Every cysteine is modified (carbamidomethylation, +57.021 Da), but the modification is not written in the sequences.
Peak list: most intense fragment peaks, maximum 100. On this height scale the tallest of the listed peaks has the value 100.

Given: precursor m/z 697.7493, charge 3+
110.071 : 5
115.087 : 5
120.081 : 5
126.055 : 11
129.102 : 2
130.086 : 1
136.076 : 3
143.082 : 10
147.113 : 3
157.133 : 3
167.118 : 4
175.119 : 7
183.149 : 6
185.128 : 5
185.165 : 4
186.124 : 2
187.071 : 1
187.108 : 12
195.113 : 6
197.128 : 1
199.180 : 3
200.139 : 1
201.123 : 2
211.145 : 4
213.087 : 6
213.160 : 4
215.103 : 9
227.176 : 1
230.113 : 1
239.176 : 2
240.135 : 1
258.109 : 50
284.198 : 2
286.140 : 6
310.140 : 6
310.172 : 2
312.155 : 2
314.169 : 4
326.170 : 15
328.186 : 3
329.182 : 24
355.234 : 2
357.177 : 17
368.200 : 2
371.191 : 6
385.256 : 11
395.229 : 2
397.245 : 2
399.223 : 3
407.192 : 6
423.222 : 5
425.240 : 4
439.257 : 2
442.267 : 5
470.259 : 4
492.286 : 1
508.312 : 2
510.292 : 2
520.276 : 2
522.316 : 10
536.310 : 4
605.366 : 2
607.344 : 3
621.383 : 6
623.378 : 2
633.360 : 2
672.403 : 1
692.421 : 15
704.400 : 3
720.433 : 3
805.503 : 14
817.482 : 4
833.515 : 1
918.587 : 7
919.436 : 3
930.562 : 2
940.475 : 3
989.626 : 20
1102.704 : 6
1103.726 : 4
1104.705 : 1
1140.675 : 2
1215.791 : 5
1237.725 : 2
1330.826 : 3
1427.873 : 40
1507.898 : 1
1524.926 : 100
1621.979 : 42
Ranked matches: {"AADVLPPPDLLALLAVHPLR": 0.99}
PTMs: none; Theoretical neutral mass: 2090.2252 Da; Precursor mass error: +0.4 ppm; Matched intensity: 86%; Backbone bonds with an ion: 17 of 19; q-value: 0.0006
Fragment assignments: 110.071 is imm. H, 115.087 is a_2, 143.082 is b_2, 157.133 is LA-CO internal, 167.118 is PP-CO internal, 175.119 is y_1, 183.149 is LP-CO internal, 185.128 is LA internal, 185.165 is VL-CO internal, 187.071 is AD internal, 187.108 is DV-CO internal, 195.113 is PP internal, 199.180 is LL-CO internal, 211.145 is LP internal, 213.087 is PD internal, 213.160 is VL internal, 215.103 is DV internal, 227.176 is LL internal, 230.113 is a_3, 258.109 is b_3, 284.198 is LAV internal, 286.140 is ADV internal, 310.140 is PPD internal, 326.170 is PDL internal, 328.186 is DVL internal, 329.182 is a_4, 357.177 is b_4, 385.256 is y_3, 399.223 is ADVL internal, 407.192 is PPPD internal, 423.222 is PPDL internal, 425.240 is DVLP internal, 439.257 is PDLL internal, 442.267 is a_5, 470.259 is b_5, 510.292 is PDLLA internal, 520.276 is PPPDL internal, 522.316 is y_4, 536.310 is PPDLL internal, 607.344 is PPDLLA internal, 621.383 is y_5, 623.378 is PDLLAL internal, 633.360 is PPPDLL internal, 692.421 is y_6, 805.503 is y_7, 918.587 is y_8, 989.626 is y_9, 1102.704 is y_10, 1215.791 is y_11, 1330.826 is y_12, 1427.873 is y_13, 1507.898 is y_14-NH3, 1524.926 is y_14, 1621.979 is y_15

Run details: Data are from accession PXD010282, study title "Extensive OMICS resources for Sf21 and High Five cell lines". Species in the dataset: Spodoptera frugiperda and Trichoplusia ni. The protease here was trypsin. Processing: isotope clusters collapsed and converted to charge 1; other peaks left as measured.